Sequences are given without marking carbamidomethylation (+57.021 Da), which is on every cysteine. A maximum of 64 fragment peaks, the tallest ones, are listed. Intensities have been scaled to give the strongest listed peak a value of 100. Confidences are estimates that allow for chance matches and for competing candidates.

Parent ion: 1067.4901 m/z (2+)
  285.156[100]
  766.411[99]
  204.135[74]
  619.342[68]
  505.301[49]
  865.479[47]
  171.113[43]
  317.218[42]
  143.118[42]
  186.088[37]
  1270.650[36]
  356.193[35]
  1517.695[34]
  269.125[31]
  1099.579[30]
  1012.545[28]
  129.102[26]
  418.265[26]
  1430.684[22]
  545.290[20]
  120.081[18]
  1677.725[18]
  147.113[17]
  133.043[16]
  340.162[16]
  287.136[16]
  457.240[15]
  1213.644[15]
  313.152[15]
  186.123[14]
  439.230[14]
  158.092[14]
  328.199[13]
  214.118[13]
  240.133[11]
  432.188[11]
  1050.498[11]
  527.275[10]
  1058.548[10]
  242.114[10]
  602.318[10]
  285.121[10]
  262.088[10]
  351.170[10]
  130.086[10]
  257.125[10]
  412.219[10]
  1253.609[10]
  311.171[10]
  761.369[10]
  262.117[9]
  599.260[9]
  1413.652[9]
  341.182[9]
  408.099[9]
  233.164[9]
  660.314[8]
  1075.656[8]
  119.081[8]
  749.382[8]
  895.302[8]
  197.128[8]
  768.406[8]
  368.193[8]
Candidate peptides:
- AVNATCSCGNSFVFNSTLGK - 0.99
Intensity explained: 81%; Bonds covered: 17 of 19; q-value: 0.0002; Protein: Large ribosomal subunit protein bL31 (rpmE, Q9KNQ2); Taxon: Vibrio cholerae; Neutral mass: 2132.966 Da; Order taken from the database: A1-V2, G9-N10
Marked peaks: y1 at 147.113, y2 at 204.135, y3 at 317.218, y4 at 418.265, y5 at 505.301, y6 at 619.342, y7 at 766.411, y8 at 865.479, y9 at 1012.545, y10 at 1099.579, y12 at 1270.650, y13 at 1430.684, y14 at 1517.695, y15 at 1677.725, b2 at 171.113, b3 at 285.156, b4 at 356.193, b5 at 457.240, y1-H2O at 129.102, y1-NH3 at 130.086, y2-H2O at 186.123, y6-NH3 at 602.318, y7-NH3 at 749.382, y12-NH3 at 1253.609, y13-NH3 at 1413.652, b5-H2O at 439.230, b6-H2O at 599.260, a2 at 143.118, a4 at 328.199, int(NA-CO) at 158.092, int(NA) at 186.088, int(VN) at 214.118, int(TC) at 262.088, int(FN) at 262.117, int(NAT-H2O) at 269.125, int(NAT) at 287.136, int(CSC) at 408.099, immonium F at 120.081, immonium C(cam) at 133.043

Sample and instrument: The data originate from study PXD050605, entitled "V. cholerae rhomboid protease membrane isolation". Sample from Vibrio cholerae O1 biovar El Tor str. N16961. The sample: strain: N16961; material: membrane fraction; fraction: gel band 10. The enzyme used for digestion was trypsin. The mass spectrometer was Orbitrap Fusion Lumos.